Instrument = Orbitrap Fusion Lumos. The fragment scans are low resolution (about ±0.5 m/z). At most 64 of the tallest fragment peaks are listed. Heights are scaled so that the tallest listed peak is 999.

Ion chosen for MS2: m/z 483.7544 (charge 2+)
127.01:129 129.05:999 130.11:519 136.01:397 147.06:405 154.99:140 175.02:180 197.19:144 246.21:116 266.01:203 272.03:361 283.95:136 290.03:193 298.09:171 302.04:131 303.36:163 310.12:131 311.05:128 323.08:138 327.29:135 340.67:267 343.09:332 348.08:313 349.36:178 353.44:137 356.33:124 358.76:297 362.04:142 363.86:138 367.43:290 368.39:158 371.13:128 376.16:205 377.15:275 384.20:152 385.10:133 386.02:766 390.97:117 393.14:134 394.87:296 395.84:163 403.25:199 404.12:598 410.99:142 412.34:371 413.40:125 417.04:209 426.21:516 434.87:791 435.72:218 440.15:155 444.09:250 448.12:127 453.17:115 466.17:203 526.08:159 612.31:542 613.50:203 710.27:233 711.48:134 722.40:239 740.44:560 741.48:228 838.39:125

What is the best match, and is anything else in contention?
#1 KKAES[Phospho]PVK (0.99)

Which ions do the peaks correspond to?
m/z 147.06: y1 +K
m/z 246.21: y2 +V
m/z 343.09: y3 +P
m/z 710.27: y6 +AES[Phospho]
m/z 838.39: y7 +K
m/z 129.05: y1-H2O
m/z 412.34: y4-H3PO4
m/z 612.31: y6-H3PO4
m/z 740.44: y7-H3PO4
m/z 310.12: b3-H2O
m/z 440.15: b4-NH3
m/z 722.40: b7-H3PO4
m/z 434.87: precursor-H3PO4 2+
m/z 413.40: y4-H3PO4 13C
m/z 613.50: y6-H3PO4 13C
m/z 741.48: y7-H3PO4 13C

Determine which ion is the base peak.
At m/z 129.05: y1-H2O, corresponding to the last residue (K), charge 1+ after loss of water.

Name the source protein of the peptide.
Neurofilament medium polypeptide (Nefm, P08553), residues 665 to 672.

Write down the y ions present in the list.
y1, y2, y3, y6 and y7.